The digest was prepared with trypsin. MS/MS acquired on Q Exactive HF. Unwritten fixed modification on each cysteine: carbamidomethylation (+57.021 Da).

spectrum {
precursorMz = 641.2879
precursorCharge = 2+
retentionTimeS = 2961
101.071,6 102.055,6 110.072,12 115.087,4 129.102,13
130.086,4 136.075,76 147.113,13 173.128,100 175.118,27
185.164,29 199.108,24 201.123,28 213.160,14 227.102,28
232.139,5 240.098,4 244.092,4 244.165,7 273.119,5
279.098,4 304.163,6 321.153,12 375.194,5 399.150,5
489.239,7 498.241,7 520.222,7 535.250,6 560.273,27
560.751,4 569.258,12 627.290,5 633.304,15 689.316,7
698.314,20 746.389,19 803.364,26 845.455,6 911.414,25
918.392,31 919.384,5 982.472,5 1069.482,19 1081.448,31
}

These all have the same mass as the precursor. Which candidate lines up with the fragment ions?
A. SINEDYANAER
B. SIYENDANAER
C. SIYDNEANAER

C

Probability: 99%
Interpreted peaks:
- a2, 173.128
- imm Y, 136.075
- y9, 1081.448
- y8, 918.392
- b2, 201.123
- y5, 560.273
- y1, 175.118
- y7, 803.364
- y4, 489.239
- y6, 689.316
- y2, 304.163
- imm E, 102.055
- y3, 375.194
- int(NE), 244.092
- int(YD), 279.098